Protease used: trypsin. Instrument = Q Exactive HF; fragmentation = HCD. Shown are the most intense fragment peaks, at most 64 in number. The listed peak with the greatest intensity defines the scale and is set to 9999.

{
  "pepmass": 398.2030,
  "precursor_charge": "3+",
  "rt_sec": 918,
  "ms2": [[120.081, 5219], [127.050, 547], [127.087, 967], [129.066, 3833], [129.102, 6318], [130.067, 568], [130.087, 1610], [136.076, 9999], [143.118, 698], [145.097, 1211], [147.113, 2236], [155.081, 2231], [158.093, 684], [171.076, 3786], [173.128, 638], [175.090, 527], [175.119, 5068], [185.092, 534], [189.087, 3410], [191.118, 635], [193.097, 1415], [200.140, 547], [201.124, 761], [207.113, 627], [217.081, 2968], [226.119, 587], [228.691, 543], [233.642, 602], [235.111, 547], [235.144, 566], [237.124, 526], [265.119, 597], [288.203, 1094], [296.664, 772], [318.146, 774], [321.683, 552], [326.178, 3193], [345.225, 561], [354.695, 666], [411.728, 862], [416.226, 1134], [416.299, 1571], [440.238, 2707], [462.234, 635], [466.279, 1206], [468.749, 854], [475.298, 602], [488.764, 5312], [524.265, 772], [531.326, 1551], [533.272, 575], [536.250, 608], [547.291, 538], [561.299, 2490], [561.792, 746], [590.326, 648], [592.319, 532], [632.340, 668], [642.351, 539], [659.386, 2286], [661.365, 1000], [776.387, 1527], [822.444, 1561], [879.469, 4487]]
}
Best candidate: TDPGYQDKIR
Probability: 99%
Molecular formula: C51H81N15O18 | Calculated mass: 1191.5884 Da | Precursor error: -1.0 ppm | Intensity explained: 50% | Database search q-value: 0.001 | Measured neutral mass: 1191.587 Da | Stretches of unproven order: T1-D2
Labelled peaks: {"127.087": "PG-CO internal", "136.076": "Y immonium", "155.081": "PG internal", "158.093": "y1-NH3+", "175.119": "y1+", "189.087": "a2+", "200.140": "y3-NH3++", "217.081": "b2+", "288.203": "y2+", "318.146": "PGY internal", "321.683": "y5-NH3++", "326.178": "y8+++", "411.728": "y6++", "416.299": "y3+", "440.238": "y7++", "488.764": "y8++", "531.326": "y4+", "642.351": "y5-NH3+", "659.386": "y5+", "822.444": "y6+", "879.469": "y7+"}